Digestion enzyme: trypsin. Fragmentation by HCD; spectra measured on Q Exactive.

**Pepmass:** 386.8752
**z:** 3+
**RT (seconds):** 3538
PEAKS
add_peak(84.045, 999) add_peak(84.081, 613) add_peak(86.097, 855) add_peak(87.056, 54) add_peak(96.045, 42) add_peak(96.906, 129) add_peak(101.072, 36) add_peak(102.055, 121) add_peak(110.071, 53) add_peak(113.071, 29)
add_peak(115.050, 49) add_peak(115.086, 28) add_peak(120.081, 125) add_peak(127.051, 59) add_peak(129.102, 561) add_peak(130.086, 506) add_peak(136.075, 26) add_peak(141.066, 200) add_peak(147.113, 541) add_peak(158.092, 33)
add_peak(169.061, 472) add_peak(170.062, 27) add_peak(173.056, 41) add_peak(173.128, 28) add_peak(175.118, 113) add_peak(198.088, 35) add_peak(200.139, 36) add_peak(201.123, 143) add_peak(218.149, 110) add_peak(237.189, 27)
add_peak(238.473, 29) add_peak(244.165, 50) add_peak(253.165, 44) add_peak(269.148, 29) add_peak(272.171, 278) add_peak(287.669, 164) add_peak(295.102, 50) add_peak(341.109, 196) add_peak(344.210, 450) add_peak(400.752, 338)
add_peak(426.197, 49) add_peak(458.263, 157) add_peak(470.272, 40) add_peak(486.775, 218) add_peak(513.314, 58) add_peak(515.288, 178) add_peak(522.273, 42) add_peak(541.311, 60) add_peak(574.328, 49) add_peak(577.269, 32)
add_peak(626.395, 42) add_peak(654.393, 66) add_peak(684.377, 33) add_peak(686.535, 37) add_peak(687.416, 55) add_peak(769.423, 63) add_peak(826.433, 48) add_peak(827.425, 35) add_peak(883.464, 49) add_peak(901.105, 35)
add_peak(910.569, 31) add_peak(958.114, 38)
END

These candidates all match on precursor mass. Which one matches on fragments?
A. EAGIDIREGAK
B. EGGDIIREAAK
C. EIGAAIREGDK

Answer: B, EGGDIIREAAK.

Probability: 0.99
Interpreted peaks:
84.05 immonium E-H2O
84.08 immonium K-NH3
86.10 immonium L/I
87.06 internal GG-CO
102.06 a(1)
115.05 internal GG
129.10 y(1)-H2O
130.09 y(1)-NH3
147.11 y(1)
169.06 b(2)-H2O
170.06 b(2)-H2O M+1
173.06 internal GD
200.14 y(2)-H2O
201.12 y(2)-NH3
218.15 y(2)
287.67 y(5)++
341.11 b(4)-H2O
344.21 y(6)++
400.75 y(7)++
458.26 y(8)++
470.27 internal IREA
486.78 y(9)++
515.29 y(10)++
574.33 y(5)
687.42 y(6)